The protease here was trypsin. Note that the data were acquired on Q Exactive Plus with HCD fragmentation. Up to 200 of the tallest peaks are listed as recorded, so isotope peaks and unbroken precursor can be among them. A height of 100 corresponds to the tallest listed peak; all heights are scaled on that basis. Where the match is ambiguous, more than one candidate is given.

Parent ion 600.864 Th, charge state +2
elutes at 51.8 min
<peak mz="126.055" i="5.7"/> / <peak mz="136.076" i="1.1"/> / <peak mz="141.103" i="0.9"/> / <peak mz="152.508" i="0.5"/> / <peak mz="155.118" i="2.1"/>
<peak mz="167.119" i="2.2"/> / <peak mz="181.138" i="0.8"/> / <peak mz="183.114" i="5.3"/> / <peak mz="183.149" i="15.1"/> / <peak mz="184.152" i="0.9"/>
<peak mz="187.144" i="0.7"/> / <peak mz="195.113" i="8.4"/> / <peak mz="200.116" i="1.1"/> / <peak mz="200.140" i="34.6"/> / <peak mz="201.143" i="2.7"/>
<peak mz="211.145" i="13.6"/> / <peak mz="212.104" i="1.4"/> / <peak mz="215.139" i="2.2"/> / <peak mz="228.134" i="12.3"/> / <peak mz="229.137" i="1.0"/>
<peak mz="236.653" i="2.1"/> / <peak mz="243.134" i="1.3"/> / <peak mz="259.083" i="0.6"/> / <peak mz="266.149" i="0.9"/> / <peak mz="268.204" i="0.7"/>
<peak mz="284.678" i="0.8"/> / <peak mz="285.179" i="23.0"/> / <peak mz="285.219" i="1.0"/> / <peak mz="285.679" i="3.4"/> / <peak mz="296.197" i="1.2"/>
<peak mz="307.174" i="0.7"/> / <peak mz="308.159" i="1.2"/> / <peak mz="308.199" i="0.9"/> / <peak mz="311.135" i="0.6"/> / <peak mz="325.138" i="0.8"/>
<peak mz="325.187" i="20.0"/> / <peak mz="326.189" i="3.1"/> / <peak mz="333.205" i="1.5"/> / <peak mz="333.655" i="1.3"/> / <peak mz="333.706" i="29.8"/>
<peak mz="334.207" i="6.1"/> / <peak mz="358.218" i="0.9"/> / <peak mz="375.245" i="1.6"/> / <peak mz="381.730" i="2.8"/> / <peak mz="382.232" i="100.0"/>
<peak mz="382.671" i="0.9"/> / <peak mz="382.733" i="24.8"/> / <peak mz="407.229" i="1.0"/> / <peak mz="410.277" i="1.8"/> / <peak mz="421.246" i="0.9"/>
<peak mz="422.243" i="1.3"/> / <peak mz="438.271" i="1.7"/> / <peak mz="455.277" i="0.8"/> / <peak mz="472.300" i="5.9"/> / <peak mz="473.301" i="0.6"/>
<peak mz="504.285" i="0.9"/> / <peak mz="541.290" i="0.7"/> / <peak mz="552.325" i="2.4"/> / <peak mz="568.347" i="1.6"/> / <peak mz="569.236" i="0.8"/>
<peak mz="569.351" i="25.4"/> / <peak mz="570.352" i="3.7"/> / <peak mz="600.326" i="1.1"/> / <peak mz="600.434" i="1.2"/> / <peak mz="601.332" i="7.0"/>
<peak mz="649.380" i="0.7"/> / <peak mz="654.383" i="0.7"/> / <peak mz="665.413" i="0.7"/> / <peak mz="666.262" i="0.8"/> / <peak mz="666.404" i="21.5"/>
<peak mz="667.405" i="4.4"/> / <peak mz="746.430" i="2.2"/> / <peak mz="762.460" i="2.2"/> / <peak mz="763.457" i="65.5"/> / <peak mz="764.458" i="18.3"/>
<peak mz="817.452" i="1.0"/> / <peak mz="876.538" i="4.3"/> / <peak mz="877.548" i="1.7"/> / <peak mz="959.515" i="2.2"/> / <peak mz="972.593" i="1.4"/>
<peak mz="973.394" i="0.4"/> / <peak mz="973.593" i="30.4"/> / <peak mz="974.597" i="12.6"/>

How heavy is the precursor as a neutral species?
Neutral mass = 2 × (m/z − 1.00728) = 1199.713 Da.

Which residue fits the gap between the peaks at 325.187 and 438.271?
The spacing of 113.084 matches leucine or isoleucine (L/I), whose residue mass is 113.084.

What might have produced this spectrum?
NLPLPPPPPPR[Label:13C(6)]
Reliability: 0.99

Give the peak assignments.
y1 = 181.138; y3 = 375.245; y4 = 472.300; y5 = 569.351; y5 2+ = 285.179; y6 = 666.404; y6 2+ = 333.706; y7 = 763.457; y7 2+ = 382.232; y8 = 876.538; y9 = 973.593; b2 = 228.134; b3 = 325.187; b4 = 438.271; y3-NH3 = 358.218; y5-NH3 = 552.325; y6-NH3 = 649.380; y7-NH3 = 746.430; b3-H2O = 307.174; b3-NH3 = 308.159; b4-NH3 = 421.246; a2 = 200.140; a4 = 410.277; internal PP-CO = 167.119; internal LP-CO = 183.149; internal PP = 195.113; internal LP = 211.145; internal PLP = 308.199; internal LP-CO isotope = 184.152; a2 isotope = 201.143; b2 isotope = 229.137; y5 2+ isotope = 285.679; b3 isotope = 326.189; y6 2+ isotope = 334.207; y7 2+ isotope = 382.733; y4 isotope = 473.301; y5 isotope = 570.352; y6 isotope = 667.405; y7 isotope = 764.458; y8 isotope = 877.548; y9 isotope = 974.597